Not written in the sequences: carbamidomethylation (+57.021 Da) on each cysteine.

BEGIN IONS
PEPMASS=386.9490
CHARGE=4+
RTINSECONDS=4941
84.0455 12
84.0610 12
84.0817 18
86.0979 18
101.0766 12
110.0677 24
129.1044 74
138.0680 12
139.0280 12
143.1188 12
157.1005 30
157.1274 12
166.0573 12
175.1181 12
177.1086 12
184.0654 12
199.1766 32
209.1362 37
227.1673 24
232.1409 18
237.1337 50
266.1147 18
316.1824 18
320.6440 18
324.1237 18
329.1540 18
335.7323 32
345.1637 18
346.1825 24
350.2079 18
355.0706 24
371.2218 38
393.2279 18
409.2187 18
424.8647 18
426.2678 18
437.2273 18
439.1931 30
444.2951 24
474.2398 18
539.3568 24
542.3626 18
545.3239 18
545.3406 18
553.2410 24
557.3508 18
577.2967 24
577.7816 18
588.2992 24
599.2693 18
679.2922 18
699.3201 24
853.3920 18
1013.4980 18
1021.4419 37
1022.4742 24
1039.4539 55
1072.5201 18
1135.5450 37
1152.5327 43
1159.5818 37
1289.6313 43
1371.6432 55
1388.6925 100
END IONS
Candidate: GVVHIGEHQNQNGR - near certain
Molecular formula: C63H101N25O21; Calculated mass: 1543.7604 Da; Mass error: +4.2 ppm; Share of listed intensity explained: 50%; Cleavages seen: 10 of 13; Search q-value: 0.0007; From protein: tRNA uridine 5-carboxymethylaminomethyl modification enzyme MnmG (mnmG, P56138); Position in protein: 159-172; Order not shown by the fragments: G1-V2, G6-E7, H8-Q9
Fragment assignments: [(84.0455, "immonium E-H2O"), (86.0979, "immonium L/I"), (129.1044, "a2"), (157.1005, "b2"), (175.1181, "y1"), (209.1362, "internal VH-CO"), (232.1409, "y2"), (237.1337, "internal VH"), (329.1540, "y3-NH3"), (346.1825, "y3"), (393.2279, "b4"), (474.2398, "y4"), (545.3239, "b6-H2O"), (588.2992, "y5"), (699.3201, "y6-NH3"), (853.3920, "y7"), (1021.4419, "y9-H2O"), (1022.4742, "y9-NH3"), (1039.4539, "y9"), (1135.5450, "y10-NH3"), (1152.5327, "y10"), (1289.6313, "y11"), (1371.6432, "y12-NH3"), (1388.6925, "y12")]

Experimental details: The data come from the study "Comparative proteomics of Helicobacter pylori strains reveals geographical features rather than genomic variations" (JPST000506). The study profiles the whole proteomes of 7 Helicobacter pylori strains by LC-MS/MS. It searches the data against a non-redundant tryptic peptide database built from 52 sequenced H. pylori genomes, so that strains without a sequenced genome can also be analysed. Strains are clustered by proteome profile and compared with genome-based clustering, and phosphorylation sites are identified. Sample conditions: organism: Helicobacter pylori. The digesting enzyme was trypsin.